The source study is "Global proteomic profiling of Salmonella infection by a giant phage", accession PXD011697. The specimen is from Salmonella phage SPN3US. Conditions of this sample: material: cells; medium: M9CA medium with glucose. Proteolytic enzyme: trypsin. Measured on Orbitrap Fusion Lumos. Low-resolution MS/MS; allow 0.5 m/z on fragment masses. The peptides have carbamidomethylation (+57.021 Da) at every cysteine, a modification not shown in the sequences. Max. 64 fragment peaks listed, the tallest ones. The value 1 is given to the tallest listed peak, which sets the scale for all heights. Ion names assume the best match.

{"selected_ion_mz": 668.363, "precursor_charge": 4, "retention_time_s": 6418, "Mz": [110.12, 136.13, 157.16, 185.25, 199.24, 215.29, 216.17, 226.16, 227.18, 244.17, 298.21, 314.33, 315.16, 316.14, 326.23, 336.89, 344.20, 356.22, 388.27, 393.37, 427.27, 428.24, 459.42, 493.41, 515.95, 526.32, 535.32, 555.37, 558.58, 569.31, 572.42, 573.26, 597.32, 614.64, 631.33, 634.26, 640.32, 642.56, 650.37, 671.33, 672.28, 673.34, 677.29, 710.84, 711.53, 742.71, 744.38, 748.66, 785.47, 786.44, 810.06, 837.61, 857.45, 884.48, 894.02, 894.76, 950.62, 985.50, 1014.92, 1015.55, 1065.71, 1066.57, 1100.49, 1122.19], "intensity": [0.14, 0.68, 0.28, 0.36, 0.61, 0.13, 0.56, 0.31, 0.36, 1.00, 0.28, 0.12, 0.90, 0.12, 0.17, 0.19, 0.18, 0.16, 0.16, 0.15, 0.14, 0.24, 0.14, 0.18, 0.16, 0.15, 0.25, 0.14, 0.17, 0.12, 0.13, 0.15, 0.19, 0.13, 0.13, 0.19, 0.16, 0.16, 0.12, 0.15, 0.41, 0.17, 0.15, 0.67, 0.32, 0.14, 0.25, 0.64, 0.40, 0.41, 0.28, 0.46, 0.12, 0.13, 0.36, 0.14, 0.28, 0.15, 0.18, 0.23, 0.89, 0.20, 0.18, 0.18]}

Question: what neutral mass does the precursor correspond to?
(m/z − 1.00728) × 4 = 2669.423 Da.

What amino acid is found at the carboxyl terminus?
Lysine, symbol K.

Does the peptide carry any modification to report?
No, there is none to report.

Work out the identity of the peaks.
[(388.27, "y4"), (535.32, "y5 +F"), (672.28, "y6 +H"), (336.89, "y6^2+"), (785.47, "y7 +I"), (393.37, "y7^2+"), (985.50, "y9 +TV"), (493.41, "y9^2+"), (1100.49, "y10 +D"), (711.53, "y13^2+ +HAI"), (837.61, "y15^2+ +HD"), (950.62, "y17^2+ +IL"), (1014.92, "y18^2+ +E"), (677.29, "y18^3+"), (1065.71, "y19^2+ +T"), (710.84, "y19^3+"), (1122.19, "y20^2+ +I"), (748.66, "y20^3+"), (810.06, "y22^3+ +AL"), (244.17, "b2 +NE"), (315.16, "b3 +A"), (428.24, "b4 +L"), (216.17, "a2"), (884.48, "b8 or y8"), (894.02, "y16^2+ or b16^2+"), (110.12, "immonium H"), (673.34, "y6 M+1")]

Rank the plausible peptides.
NEALITEILHDHAIDTVIHFAGLK
Confidence in the match: almost certain
Also possible: none

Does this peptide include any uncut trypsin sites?
No missed cleavages.